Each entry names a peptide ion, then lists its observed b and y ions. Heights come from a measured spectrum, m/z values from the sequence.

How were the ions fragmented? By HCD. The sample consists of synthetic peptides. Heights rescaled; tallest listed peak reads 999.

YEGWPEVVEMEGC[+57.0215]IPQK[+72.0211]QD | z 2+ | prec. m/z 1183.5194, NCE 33
134.045 40 y1
262.103 77 y2
293.113 137 b2
350.135 125 b3
462.219 402 y3
536.214 65 b4
687.331 999 y5
800.415 84 y6
861.378 58 b7
960.446 83 y7
1017.467 83 y8

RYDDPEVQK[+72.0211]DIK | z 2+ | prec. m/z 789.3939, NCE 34
147.113 210 y1
260.197 300 y2
320.172 18 b2
375.224 74 y3
388.664 9 b6 2+
435.199 168 b3
438.198 11 b7 2+
550.226 999 b4
575.340 97 y4
602.286 27 b9 2+
647.278 16 b5
703.398 52 y5
776.321 203 b6
802.467 41 y6
875.389 193 b7
1003.448 210 b8
1028.562 362 y8
1143.589 44 y9
1203.564 58 b9
1318.591 497 b10
1431.675 57 b11

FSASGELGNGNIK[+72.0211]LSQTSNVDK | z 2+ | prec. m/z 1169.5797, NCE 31
147.113 180 y1
235.108 86 b2
262.140 700 y2
361.208 82 y3
393.177 13 b4
475.251 352 y4
579.241 50 b6
663.331 548 y6
692.325 87 b7
791.389 157 y7
795.410 32 y14 2+
838.418 36 b16 2+
863.389 111 b9
878.421 999 y8
888.942 185 b17 2+
932.458 24 b18 2+
973.495 13 y18 2+
991.505 442 y9
1096.046 84 y21 2+
1191.622 425 y10
1304.706 85 y11
1460.738 30 b14
1475.770 124 y13
1759.918 61 y16
1776.876 281 b17

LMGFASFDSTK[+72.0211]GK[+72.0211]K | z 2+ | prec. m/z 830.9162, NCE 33
147.113 240 y1
245.132 427 b2
302.153 459 b3
347.229 129 y2
404.250 371 y3
604.366 219 y4
705.414 118 y5
792.446 393 y6
907.473 481 y7
1054.542 414 y8
1141.573 999 y9
1212.611 767 y10
1416.701 646 y12